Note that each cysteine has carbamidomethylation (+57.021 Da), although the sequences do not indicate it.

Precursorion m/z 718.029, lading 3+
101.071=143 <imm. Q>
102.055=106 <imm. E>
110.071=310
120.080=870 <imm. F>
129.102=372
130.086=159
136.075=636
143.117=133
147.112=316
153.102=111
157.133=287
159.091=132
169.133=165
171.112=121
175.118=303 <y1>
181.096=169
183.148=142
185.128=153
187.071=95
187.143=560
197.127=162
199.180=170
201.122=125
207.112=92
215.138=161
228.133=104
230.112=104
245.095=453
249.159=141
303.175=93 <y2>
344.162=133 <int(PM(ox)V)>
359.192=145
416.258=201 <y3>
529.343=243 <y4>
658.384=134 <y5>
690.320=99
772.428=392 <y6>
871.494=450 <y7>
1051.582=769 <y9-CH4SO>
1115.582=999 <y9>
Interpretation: FGLEGGESFIPM(ox)VNEIIQR
P(correct): 99%
Mods: oxidation on M12
Matched intensity: 46%
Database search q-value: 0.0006
Observed mass: 2151.065 Da
Order not shown by the fragments: F1-I10, P11-M12

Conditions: Digest: trypsin. Data acquired on Q Exactive. Processing: isotope clusters collapsed and converted to charge 1; other peaks left as measured.